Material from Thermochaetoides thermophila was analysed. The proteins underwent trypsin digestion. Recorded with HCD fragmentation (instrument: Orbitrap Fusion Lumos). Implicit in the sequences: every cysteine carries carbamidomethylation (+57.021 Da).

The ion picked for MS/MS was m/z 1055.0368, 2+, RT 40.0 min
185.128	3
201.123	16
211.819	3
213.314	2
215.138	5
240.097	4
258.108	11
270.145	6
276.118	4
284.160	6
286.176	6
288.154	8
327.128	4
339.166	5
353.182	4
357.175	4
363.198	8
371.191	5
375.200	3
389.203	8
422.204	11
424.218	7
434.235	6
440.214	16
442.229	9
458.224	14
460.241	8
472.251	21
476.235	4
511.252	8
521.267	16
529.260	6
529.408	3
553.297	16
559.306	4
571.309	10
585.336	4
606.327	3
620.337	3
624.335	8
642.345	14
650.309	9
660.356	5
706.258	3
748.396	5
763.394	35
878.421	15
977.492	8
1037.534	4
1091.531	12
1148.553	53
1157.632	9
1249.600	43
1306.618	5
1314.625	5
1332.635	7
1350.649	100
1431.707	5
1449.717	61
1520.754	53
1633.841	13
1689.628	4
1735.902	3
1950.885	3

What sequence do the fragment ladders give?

Since the precursor at m/z 1055.0368 has charge 2+, its neutral mass is 2108.059 Da.

The y series is read from the C-terminus and starts from water plus a proton (19.018):
y? 363.198: +344.180 = an open gap
y? 434.235: +71.037 = A
y? 521.267: +87.032 = S
y? 650.309: +129.042 = E
y? 763.394: +113.085 = L/I
y? 878.421: +115.027 = D
y? 977.492: +99.071 = V
y? 1091.531: +114.039 = N
y? 1148.553: +57.022 = G
y? 1249.600: +101.047 = T
y? 1350.649: +101.049 = T
y? 1449.717: +99.068 = V
y? 1520.754: +71.037 = A
y? 1633.841: +113.087 = L/I
How far from the last y ion to MH+? 475.23 = an open gap

b ions read from the N-terminal end; the starting point is a proton (1.007):
b2 201.123: +200.116 = a gap (could be L/I + S, or T + V, in either order)
b3 288.154: +87.031 = S
b5 476.235: +188.081 = a gap (could be G + M, or S + T, in either order)
b7 660.356: +184.121 = a gap (could be A + L/I, in either order)

So far the sequence reads <gap 200.116>S<gap 188.081>LAVTTGNVDLESA<gap 344.180>, with masses in place of the unread parts. Read L as L or I.

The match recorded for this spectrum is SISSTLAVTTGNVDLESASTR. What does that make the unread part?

Gap 200.116 -> SI (200.116)
Gap 188.081 -> ST (188.080)
Gap 344.180 -> STR (344.181)
Whole peptide: calculated 2108.060 Da, measured 2108.059.

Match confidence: 98%
Explained peaks: 1350.649 [y13], 1449.717 [y14], 1520.754 [y15], 1148.553 [y11], 1249.600 [y12], 763.394 [y7], 201.123 [b2], 521.267 [y5], 878.421 [y8], 458.224 [b5-H2O], 642.345 [b7-H2O], 1633.841 [y16], 1091.531 [y10], 258.108 [int SST-H2O], 571.309 [b6-H2O], 650.309 [y6], 442.229 [int NVDL], 977.492 [y9], 363.198 [y3], 288.154 [b3], 389.203 [int ISST], 1332.635 [y13-H2O], 270.145 [b3-H2O], 434.235 [y4], 286.176 [int TLA], 1431.707 [y14-H2O], 660.356 [b7], 215.138 [int TL], 357.175 [b4-H2O], 476.235 [b5], 276.118 [int SST], 185.128 [int LA]